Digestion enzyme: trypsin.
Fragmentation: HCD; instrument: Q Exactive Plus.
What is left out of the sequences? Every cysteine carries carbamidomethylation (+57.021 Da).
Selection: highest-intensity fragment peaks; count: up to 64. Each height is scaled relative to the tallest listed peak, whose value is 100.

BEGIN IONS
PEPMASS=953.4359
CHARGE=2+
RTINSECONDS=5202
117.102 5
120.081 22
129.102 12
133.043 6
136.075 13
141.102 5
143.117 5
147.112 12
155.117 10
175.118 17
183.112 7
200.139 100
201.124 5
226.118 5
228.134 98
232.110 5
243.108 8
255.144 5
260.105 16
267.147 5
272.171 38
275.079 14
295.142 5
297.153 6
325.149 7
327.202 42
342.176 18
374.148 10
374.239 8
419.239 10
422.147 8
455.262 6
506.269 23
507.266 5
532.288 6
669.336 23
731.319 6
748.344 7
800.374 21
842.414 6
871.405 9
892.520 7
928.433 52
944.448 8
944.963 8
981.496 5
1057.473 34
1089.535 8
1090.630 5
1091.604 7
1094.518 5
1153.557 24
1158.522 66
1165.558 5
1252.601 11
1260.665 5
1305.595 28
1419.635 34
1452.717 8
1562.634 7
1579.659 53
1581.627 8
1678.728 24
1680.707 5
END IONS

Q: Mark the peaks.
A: 175.118: y1; 272.171: y2; 419.239: y3; 506.269: y4; 669.336: y5; 800.374: y6; 871.405: y7; 928.433: y8; 1057.473: y9; 1158.522: y10; 1305.595: y11; 1419.635: y12; 1579.659: y13; 1678.728: y14; 228.134: b2; 327.202: b3; 748.344: b6; 255.144: y2-NH3; 1562.634: y13-NH3; 731.319: b6-NH3; 200.139: a2; 232.110: internal VC-CO; 260.105: internal VC; 275.079: internal CN; 374.148: internal VCN; 422.147: internal CNF; 120.081: imm(F); 133.043: imm(C(cam)); 136.075: imm(Y)

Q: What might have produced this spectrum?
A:
1. NIVCNFTEGAMYSFPR | 99%